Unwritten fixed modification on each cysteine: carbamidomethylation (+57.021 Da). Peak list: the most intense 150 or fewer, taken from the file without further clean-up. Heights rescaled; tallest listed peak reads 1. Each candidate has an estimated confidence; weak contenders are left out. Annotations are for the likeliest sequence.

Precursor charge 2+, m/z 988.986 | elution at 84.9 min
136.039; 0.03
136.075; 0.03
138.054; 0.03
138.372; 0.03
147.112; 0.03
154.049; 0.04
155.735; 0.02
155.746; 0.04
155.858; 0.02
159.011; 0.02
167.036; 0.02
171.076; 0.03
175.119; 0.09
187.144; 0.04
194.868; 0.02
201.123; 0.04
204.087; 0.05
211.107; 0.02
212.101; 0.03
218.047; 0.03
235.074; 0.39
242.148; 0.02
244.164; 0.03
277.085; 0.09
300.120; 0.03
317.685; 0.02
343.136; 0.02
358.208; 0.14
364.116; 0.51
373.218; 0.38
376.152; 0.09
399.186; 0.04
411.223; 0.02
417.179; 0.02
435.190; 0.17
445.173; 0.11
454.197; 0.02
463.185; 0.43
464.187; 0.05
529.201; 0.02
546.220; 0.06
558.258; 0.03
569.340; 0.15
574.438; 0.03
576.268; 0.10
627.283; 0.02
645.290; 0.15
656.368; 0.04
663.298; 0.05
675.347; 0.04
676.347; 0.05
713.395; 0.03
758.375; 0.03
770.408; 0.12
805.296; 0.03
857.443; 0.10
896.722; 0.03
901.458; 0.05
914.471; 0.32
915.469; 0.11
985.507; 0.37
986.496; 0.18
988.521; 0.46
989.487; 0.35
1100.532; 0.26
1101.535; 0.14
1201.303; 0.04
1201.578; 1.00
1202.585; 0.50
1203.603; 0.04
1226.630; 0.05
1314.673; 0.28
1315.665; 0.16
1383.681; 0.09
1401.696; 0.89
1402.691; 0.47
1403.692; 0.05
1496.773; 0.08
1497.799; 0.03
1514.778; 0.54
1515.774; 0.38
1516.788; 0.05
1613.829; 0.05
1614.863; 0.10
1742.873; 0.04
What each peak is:
y13+	1201.578
y15+	1401.696
y16+	1514.778
b3+	364.116
y13+ isotope	1202.585
y15+ isotope	1402.691
b4+	463.185
b2+	235.074
y3+	373.218
y16+ isotope	1515.774
y11+	985.507
y10+	914.471
y14+	1314.673
y12+	1100.532
a4+	435.190
y14+ isotope	1315.665
y5+	569.340
b6-H2O+	645.290
y12+ isotope	1101.535
y8+	770.408
y10+ isotope	915.469
b4-H2O+	445.173
y9+	857.443
b5+	576.268
y15-H2O+	1383.681
y1+	175.119
internal-M[Oxidation]EV	376.152
internal-M[Oxidation]E	277.085
y16-H2O+	1496.773
y16+ 2nd isotope	1516.788
b4+ isotope	464.187
y15+ 2nd isotope	1403.692
b6+	663.298
y17+	1613.829
y18+	1742.873
y6+	656.368
b4-CH4SO+	399.186
internal-LS	201.123
y7+	713.395
b3-CH4SO+	300.120
b5-H2O+	558.258
b7-H2O+	758.375
b2-CH4SO+	171.076
Sequences that fit:
1. SM[Oxidation]EVLSITDAGSGGSPVPTR [99%]
Cleavages seen: 16 of 19
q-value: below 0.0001
Protein match: Serine/threonine-protein kinase BRSK1 (Brsk1, Q5RJI5)
Position in protein: 399-418
Stretches of unproven order: S1-M2, P16-V17, P18-T19

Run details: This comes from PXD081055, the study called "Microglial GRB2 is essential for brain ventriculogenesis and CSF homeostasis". Sample species: Mus musculus. Recorded for this sample: material: whole brain; genotype: wild type (Grb2 fl/fl control). Proteolysis was carried out with trypsin. Note that the data were acquired on Q Exactive Plus with HCD fragmentation.